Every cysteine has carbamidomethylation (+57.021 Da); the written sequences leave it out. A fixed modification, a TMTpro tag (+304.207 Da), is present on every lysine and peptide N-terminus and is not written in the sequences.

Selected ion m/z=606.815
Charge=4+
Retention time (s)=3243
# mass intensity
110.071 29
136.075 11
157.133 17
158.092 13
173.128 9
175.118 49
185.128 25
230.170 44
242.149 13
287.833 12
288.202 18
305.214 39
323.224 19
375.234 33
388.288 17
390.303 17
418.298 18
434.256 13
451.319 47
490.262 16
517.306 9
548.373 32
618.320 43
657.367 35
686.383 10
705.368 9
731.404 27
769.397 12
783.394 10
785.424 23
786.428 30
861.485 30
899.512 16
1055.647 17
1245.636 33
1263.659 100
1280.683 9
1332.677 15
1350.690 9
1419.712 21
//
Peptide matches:
#1 RREDSLSDSSQQLQDSLR [0.99]
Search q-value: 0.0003 | Species: Mus musculus | Measured neutral mass: 2423.231 Da
Fragment annotation: 1263.659 = b(8); 175.118 = y(1); 618.320 = y(5); 305.214 = intact tag; 375.234 = y(3); 861.485 = b(4); 731.404 = y(6); 1419.712 = b(10)-18; 288.202 = y(2); 490.262 = y(4); 1332.677 = b(9)-18; 158.092 = y(1)-17; 242.149 = int(QL); 287.833 = b(4)^3+; 783.394 = b(11)^2+; 1350.690 = b(9)

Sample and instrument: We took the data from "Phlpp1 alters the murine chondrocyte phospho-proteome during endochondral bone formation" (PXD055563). This one is from Mus musculus. Sample conditions: material: chondrocytes; extract: total protein (unenriched); fraction: 02. Protease for the digest: trypsin. Spectra from Orbitrap Fusion Lumos.